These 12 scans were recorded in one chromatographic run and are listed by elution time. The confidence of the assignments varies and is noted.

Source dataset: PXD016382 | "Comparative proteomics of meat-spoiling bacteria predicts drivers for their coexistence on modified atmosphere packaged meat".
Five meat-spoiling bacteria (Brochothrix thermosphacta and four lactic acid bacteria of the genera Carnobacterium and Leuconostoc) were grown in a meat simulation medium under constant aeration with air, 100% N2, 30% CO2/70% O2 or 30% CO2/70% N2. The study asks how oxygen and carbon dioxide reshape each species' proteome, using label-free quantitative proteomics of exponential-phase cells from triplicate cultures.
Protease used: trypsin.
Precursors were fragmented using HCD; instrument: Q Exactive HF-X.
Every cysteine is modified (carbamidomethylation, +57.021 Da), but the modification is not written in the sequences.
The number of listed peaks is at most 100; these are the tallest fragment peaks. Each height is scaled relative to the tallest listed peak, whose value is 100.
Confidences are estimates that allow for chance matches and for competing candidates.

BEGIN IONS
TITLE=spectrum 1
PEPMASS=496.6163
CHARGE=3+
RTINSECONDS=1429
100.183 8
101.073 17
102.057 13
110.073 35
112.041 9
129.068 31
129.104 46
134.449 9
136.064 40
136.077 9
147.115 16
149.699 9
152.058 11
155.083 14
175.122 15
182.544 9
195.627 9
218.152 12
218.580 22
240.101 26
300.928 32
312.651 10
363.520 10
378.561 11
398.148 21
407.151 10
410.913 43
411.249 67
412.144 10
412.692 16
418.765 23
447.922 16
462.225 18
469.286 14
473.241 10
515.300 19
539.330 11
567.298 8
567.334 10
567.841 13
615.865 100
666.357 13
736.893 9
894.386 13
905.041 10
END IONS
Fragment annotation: no assignments
Putative peptide: no reliable match

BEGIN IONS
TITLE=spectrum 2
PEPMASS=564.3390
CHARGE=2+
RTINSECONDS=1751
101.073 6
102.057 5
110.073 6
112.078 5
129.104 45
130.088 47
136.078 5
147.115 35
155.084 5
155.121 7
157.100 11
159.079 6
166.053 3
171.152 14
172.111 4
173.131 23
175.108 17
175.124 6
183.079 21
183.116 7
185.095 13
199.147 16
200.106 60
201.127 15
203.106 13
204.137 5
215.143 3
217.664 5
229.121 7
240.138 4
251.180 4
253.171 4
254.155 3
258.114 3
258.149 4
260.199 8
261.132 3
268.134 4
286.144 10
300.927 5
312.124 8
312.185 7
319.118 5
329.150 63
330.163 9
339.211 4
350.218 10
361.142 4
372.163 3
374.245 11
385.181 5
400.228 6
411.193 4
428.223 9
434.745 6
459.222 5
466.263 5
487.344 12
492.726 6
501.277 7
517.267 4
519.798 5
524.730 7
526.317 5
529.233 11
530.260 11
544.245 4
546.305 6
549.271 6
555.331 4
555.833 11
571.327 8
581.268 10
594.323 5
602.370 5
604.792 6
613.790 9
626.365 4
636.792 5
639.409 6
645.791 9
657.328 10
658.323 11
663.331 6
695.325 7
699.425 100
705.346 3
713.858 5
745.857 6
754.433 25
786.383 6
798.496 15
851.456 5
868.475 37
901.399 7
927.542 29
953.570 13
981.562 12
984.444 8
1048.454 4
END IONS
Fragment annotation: y1 = 147.115 | y2 = 260.199 | y3 = 374.245 | b4 = 526.317 | b5 = 639.409 | b6 = 754.433 | b7 = 868.475 | b7(2+) = 434.745 | b8 = 981.562 | y1-18 = 129.104 | y1-17 = 130.088 | b2-17 = 253.171 | b7-17 = 851.456 | a8 = 953.570 | p-18(2+) = 555.331 | imm Q = 101.073
Putative peptide: IRQQLDNIK
ID confidence: fairly confident
Other candidates: none
Probably co-isolated: TTTVEIM(ox)DQQAM(ox)HR, charge 3, m/z 564.94; its peaks: b2 = 203.106 | y3 = 459.222 | y4 = 530.260 | y5 = 658.323 | y6 = 786.383

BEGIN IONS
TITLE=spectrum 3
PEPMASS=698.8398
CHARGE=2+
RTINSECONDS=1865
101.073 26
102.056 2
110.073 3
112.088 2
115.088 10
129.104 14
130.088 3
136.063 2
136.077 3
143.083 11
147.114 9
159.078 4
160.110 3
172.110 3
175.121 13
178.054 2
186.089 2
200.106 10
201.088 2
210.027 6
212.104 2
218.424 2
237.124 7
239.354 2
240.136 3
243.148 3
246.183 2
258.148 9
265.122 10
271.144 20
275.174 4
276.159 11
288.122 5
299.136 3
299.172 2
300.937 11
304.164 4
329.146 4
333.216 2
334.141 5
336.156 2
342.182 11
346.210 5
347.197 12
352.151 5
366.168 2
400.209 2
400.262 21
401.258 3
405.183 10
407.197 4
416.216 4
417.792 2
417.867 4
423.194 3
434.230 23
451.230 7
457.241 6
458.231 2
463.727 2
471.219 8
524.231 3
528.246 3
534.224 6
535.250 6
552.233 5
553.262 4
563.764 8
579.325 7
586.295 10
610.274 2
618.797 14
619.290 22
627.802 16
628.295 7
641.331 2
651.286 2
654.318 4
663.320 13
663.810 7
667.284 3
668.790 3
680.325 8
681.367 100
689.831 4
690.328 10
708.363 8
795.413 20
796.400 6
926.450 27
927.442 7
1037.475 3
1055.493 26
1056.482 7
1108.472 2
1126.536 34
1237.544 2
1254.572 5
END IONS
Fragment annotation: y1 = 175.121 | y2 = 304.164 | y3 = 451.230 | y4 = 579.325 | y5 = 708.363 | y6 = 795.413 | y7 = 926.450 | y7(2+) = 463.727 | y8 = 1055.493 | y8(2+) = 528.246 | y9 = 1126.536 | y9(2+) = 563.764 | y10 = 1254.572 | y10(2+) = 627.802 | y11(2+) = 663.320 | b2 = 143.083 | b3 = 271.144 | b4 = 342.182 | b5 = 471.219 | y8-18 = 1037.475 | y10-17 = 1237.544 | y10-18(2+) = 618.797 | y10-17(2+) = 619.290 | y11-18(2+) = 654.318 | a2 = 115.088 | a3 = 243.148 | p-18(2+) = 689.831 | p-17(2+) = 690.328 | internal QAE = 329.146 | imm Q = 101.073 | imm E = 102.056 | imm R-17 = 112.088
Putative peptide: AAQAEMSEKFER
ID confidence: confident
Other candidates: none

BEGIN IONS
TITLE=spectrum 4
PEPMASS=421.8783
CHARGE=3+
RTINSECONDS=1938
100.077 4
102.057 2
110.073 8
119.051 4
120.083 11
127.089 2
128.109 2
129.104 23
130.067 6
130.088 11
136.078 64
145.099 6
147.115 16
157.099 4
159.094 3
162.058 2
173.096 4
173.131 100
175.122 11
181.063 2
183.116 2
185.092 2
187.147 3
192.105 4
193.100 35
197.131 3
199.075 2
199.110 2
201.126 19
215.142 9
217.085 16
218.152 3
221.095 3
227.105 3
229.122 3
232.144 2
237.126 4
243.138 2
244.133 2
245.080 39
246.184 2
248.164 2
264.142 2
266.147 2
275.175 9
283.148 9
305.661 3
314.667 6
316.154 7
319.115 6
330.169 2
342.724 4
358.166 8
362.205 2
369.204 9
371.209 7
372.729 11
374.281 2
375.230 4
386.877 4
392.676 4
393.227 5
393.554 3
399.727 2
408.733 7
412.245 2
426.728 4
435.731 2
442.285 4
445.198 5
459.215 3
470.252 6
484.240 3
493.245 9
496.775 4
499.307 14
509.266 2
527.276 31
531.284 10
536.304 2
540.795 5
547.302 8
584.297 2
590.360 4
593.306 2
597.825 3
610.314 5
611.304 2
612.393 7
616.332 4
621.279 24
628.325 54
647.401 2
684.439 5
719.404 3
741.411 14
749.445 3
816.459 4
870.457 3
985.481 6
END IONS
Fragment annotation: no assignments
Putative peptide: not identified

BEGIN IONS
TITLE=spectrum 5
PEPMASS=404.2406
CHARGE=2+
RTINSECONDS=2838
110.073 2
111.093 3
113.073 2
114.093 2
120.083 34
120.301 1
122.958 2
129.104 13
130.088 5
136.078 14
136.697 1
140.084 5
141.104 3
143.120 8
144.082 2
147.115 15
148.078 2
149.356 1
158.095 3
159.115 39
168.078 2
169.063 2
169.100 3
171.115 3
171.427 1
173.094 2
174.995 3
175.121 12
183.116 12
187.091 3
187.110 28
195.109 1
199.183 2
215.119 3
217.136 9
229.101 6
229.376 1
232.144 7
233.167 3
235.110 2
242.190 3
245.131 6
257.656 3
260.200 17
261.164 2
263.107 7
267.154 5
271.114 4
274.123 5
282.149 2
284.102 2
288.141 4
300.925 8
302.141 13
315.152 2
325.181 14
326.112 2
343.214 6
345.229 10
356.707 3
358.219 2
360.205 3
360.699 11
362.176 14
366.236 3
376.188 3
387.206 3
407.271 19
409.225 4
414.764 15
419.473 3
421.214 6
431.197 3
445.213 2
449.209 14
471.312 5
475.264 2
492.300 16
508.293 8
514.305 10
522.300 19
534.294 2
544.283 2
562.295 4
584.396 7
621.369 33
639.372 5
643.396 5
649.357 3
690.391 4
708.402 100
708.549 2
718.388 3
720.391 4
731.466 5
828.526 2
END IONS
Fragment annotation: y1 = 147.115 | y2 = 260.200 | y3 = 407.271 | y4 = 522.300 | y5 = 621.369 | y6 = 708.402 | b2 = 187.110 | y1-18 = 129.104 | y1-17 = 130.088 | y2-18 = 242.190 | y6-18 = 690.391 | b2-18 = 169.100 | a2 = 159.115 | internal FL-28 = 233.167 | internal DF-28 = 235.110 | internal FL = 261.164 | internal DF = 263.107 | internal SVD = 302.141 | internal VDF = 362.176 | internal SVDF = 449.209 | internal VDFL = 475.264 | imm F = 120.083
Putative peptide: VSVDFLK
ID confidence: fairly confident
Other candidates: none

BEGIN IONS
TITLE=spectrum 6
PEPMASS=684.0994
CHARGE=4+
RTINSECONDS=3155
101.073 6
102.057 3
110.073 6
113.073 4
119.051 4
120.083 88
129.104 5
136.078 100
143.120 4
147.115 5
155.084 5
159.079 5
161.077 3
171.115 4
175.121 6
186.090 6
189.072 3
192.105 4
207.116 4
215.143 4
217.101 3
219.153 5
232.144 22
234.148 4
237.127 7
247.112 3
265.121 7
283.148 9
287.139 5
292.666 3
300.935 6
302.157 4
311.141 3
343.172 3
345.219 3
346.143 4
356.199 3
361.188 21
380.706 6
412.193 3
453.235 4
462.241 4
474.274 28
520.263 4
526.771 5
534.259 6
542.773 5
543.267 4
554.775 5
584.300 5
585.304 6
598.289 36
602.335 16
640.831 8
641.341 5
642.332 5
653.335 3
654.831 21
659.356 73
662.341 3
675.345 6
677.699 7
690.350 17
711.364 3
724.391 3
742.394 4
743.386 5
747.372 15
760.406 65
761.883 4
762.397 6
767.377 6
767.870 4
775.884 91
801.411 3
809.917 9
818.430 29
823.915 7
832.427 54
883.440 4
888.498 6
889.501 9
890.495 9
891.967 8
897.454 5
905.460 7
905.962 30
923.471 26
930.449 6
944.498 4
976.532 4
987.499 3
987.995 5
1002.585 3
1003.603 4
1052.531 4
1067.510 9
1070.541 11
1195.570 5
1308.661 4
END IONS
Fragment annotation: y1 = 175.121 | y2 = 232.144 | y3 = 361.188 | y4 = 474.274 | y5 = 602.335 | y6 = 659.356 | y7 = 760.406 | y7(2+) = 380.706 | y8 = 923.471 | y8(2+) = 462.241 | y9 = 1070.541 | b2 = 189.072 | b3 = 302.157 | b7 = 801.411 | b8 = 930.449 | b9 = 1067.510 | b9(2+) = 534.259 | b10 = 1195.570 | b10(2+) = 598.289 | b11 = 1308.661 | b11(2+) = 654.831 | b12(2+) = 690.350 | b13(2+) = 747.372 | b14(2+) = 775.884 | b15(2+) = 832.427 | b16(2+) = 905.962 | b17(2+) = 987.499 | y5-17 = 585.304 | y5-18(2+) = 292.666 | y6-18 = 641.341 | y6-17 = 642.332 | y7-18 = 742.394 | y7-17 = 743.386 | y8-18 = 905.460 | y8-18(2+) = 453.235 | y9-18 = 1052.531 | y9-18(2+) = 526.771 | b14-17(2+) = 767.377 | b15-17(2+) = 823.915 | b16-17(2+) = 897.454 | a2 = 161.077 | internal GL-28 = 143.120 | internal TG = 159.079 | internal GL = 171.115 | internal AN = 186.090 | internal YT-28 = 237.127 | internal YT-18 = 247.112 | internal YT = 265.121 | internal FY-28 = 283.148 | internal TGQ = 287.139 | internal FY = 311.141 | internal IANG = 356.199 | internal FYT = 412.193 | imm Q = 101.073 | imm E = 102.057 | imm H = 110.073 | imm F = 120.083 | imm Y = 136.078 | b17(2+) iso1 = 987.995
Putative peptide: GMLVDREEHQIANGLFYTGQLEGR
ID confidence: confident
Other candidates: none

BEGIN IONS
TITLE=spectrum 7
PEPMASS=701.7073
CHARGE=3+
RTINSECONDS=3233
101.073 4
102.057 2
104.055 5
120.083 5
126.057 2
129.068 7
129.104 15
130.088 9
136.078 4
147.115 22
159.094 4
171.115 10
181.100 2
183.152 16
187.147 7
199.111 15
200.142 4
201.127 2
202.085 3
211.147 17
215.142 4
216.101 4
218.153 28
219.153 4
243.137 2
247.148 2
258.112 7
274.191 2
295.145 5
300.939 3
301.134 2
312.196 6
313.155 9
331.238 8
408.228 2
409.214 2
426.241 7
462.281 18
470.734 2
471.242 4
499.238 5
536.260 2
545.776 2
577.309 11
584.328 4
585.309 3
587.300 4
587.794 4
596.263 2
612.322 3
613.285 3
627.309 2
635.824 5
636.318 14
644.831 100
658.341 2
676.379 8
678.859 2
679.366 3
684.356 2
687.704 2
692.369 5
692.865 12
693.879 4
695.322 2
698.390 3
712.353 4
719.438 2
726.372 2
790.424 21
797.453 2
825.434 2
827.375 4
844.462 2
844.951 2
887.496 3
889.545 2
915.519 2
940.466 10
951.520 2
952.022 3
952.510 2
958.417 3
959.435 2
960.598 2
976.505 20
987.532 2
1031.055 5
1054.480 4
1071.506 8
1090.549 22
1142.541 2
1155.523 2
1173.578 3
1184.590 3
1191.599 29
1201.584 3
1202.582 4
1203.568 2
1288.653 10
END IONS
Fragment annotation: y1 = 147.115 | y2 = 218.153 | y5 = 585.309 | y6 = 698.390 | y7 = 797.453 | y14(2+) = 844.462 | y16(2+) = 951.520 | b2 = 202.085 | y1-18 = 129.104 | y1-17 = 130.088 | y2-18 = 200.142 | y2-17 = 201.127 | y11-17(2+) = 658.341 | b11-18 = 1288.653 | b11-18(2+) = 644.831 | imm Q = 101.073 | imm E = 102.057 | imm F = 120.083 | imm Y = 136.078 | y16(2+) iso1 = 952.022
Putative peptide: SNTINQLKEDYVLFGYAK
ID confidence: leaning
Other candidates: none
Probably co-isolated: IPTNWNVDMLAK, charge 2, m/z 701.37; its peaks: b2 = 211.147 | b3 = 312.196 | y3 = 331.238 | b4 = 426.241 | y4 = 462.281 | y5 = 577.309 | b5 = 612.322 | y6 = 676.379 | b6 = 726.372 | y7 = 790.424 | b7 = 825.434 | b8 = 940.466 | y8 = 976.505 | b9 = 1071.506 | y9 = 1090.549 | b10 = 1184.590 | y10 = 1191.599

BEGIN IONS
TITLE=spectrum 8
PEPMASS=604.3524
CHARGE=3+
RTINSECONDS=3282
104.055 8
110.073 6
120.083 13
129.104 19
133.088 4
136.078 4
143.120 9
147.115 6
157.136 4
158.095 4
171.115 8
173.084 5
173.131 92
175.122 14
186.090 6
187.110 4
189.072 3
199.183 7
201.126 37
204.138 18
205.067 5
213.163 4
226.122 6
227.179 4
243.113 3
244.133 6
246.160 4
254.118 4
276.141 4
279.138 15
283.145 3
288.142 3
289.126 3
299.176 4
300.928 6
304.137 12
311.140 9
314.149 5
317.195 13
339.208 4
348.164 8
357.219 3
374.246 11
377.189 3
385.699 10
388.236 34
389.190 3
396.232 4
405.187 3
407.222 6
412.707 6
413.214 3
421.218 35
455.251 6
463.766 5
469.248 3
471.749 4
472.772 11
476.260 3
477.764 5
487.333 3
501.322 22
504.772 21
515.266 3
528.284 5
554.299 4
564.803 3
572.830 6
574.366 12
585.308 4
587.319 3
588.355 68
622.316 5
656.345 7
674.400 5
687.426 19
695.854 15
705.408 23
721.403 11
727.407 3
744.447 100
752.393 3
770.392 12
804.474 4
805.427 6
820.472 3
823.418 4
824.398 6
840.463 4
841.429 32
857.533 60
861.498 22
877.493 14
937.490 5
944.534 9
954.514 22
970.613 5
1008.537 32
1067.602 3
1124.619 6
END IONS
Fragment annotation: y1 = 175.122 | y2 = 246.160 | y3 = 317.195 | y4 = 388.236 | y5 = 501.322 | y6 = 588.355 | y7 = 687.426 | y8 = 744.447 | y9 = 857.533 | y10 = 970.613 | y1-17 = 158.095 | b2-17 = 226.122 | b3-17 = 283.145 | b9-17 = 823.418 | internal GAN = 243.113 | internal GVS = 244.133 | internal NAI = 299.176 | internal GANA = 314.149 | internal LGVS = 357.219
Putative peptide: NKGNLGANAILGVSIAAAR isolated at M+1
ID confidence: fairly confident
Other candidates: none
Probably co-isolated: SIM(ox)GVMSLGIGK, charge 2, m/z 604.83; its peaks: y1 = 147.115 | b2 = 201.126 | y2 = 204.138 | b3 = 348.164 | y4 = 374.246 | b4 = 405.187 | y5 = 487.333 | y6 = 574.366 | y7 = 705.408 | y8 = 804.474 | y9 = 861.498 | y10 = 1008.537

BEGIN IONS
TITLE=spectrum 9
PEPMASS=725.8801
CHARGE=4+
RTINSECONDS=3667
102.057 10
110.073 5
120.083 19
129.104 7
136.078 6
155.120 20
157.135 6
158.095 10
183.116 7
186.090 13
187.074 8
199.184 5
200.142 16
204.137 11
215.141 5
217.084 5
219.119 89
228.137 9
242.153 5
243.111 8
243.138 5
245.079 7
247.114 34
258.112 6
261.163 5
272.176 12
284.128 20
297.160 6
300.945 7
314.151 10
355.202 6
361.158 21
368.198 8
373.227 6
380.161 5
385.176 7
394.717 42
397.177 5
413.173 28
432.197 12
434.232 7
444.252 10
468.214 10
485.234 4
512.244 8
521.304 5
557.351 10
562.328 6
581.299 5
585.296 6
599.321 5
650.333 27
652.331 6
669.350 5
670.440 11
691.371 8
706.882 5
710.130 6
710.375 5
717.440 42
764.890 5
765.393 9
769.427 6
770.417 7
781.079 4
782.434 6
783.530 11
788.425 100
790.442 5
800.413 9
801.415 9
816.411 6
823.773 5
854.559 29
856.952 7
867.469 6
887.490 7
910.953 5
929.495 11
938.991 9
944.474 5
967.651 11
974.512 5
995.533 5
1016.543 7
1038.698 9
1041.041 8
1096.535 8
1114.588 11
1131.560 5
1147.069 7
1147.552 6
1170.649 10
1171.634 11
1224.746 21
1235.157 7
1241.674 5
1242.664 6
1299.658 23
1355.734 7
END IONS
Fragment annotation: y2 = 204.137 | y4 = 434.232 | y5 = 562.328 | y6 = 691.371 | y7 = 788.425 | y7(2+) = 394.717 | y8 = 887.490 | y8(2+) = 444.252 | y9 = 1016.543 | y10 = 1131.560 | y12 = 1299.658 | y12(2+) = 650.333 | y13(2+) = 706.882 | y16(2+) = 867.469 | y19(2+) = 1041.041 | y20(2+) = 1114.588 | y21(3+) = 781.079 | y23(2+) = 1235.157 | y23(3+) = 823.773 | b2 = 247.114 | b3 = 361.158 | b4 = 432.197 | b15(2+) = 801.415 | y1-18 = 129.104 | y7-18 = 770.417 | b2-64 = 183.116 | b3-64 = 297.160 | b4-64 = 368.198 | a2 = 219.119 | internal NA-28 = 158.095 | internal NA = 186.090 | internal AD = 187.074 | internal DE-28 = 217.084 | internal GAL = 242.153 | internal NAG = 243.111 | internal DE = 245.079 | internal LF = 261.163 | internal PAD = 284.128 | internal NAGA = 314.151 | internal PEK = 355.202 | internal PADE = 413.173 | internal PADEV = 512.244 | internal PEKTE = 585.296 | imm E = 102.057 | imm H = 110.073 | imm F = 120.083
Putative peptide: M(ox)VNAGALFAEFHALLPADEVPEKTEGK
ID confidence: confident
Other candidates: none
Probably co-isolated: QVGEAIAILALTPR, charge 2, m/z 726.44; its peaks: b2 = 228.137 | y2 = 272.176 | y3 = 373.227 | y5 = 557.351 | y8 = 854.559 | y12 = 1224.746

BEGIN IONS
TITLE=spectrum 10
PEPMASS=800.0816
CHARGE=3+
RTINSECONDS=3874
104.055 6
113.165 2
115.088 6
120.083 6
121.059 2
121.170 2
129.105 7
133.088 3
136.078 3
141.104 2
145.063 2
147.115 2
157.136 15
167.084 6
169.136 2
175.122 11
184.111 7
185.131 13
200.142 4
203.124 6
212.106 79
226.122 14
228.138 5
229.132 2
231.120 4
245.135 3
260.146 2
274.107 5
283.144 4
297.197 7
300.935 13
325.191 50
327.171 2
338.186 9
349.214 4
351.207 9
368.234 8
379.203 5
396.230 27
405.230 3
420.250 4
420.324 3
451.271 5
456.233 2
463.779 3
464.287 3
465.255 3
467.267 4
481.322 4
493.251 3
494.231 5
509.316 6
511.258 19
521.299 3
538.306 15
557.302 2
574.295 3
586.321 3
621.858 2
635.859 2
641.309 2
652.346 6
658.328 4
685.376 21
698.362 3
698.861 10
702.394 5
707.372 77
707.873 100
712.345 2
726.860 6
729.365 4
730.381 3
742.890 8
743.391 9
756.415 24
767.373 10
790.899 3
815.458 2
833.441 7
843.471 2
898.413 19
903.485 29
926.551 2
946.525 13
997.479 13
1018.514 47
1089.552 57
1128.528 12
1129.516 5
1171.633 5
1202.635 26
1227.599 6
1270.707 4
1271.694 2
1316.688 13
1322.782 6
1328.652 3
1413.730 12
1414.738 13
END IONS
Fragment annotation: y1 = 147.115 | y3 = 349.214 | y4 = 420.250 | y5 = 521.299 | y6 = 652.346 | y7 = 767.373 | y8 = 898.413 | y9 = 997.479 | y10 = 1128.528 | y11 = 1227.599 | y13(2+) = 726.860 | b2 = 260.146 | b6 = 702.394 | b7 = 833.441 | b8 = 946.525 | b10 = 1171.633 | b10(2+) = 586.321 | b11 = 1270.707 | b11(2+) = 635.859 | y1-18 = 129.105 | b6-17 = 685.376 | b8-17(2+) = 465.255 | imm M = 104.055
Putative peptide: MKISELMLPQVMVMDMTATTK
ID confidence: fairly confident
Other candidates: none

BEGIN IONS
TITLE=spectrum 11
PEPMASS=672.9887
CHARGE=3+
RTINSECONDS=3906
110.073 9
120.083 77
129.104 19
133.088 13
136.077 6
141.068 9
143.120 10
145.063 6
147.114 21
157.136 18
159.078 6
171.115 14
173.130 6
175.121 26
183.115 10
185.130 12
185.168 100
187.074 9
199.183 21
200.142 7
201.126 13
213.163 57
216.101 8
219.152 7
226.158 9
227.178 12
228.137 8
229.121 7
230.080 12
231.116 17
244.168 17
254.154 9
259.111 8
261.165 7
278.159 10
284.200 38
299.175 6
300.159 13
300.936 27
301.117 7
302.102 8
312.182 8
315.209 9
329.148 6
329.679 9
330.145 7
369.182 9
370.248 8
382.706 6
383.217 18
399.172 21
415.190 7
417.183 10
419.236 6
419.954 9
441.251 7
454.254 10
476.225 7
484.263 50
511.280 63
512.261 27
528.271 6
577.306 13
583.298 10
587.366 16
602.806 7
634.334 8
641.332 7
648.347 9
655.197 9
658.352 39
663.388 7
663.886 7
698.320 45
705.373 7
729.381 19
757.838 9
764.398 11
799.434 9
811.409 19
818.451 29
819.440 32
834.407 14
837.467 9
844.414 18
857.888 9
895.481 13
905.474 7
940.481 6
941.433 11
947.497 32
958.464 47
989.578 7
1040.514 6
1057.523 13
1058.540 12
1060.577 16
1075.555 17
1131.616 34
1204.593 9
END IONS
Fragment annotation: no assignments
Putative peptide: not identified

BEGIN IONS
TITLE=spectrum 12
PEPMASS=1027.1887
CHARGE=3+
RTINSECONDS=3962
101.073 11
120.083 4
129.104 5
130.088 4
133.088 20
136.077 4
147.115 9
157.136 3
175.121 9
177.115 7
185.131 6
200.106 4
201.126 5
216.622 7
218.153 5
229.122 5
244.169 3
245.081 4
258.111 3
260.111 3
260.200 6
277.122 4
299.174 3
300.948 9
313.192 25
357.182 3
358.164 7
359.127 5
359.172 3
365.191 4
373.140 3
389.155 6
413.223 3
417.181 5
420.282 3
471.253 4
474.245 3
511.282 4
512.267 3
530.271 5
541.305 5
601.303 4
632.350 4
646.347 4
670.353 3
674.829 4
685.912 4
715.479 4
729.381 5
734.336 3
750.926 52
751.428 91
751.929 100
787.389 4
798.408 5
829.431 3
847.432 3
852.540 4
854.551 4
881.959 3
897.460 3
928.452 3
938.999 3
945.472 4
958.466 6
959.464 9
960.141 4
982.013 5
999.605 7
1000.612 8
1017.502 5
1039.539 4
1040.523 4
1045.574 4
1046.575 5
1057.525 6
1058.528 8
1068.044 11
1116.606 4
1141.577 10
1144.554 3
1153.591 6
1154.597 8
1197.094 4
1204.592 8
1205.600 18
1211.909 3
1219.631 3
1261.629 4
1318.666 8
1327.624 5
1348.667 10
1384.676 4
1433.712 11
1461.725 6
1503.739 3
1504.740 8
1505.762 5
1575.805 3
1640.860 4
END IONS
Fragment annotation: no assignments
Putative peptide: unassigned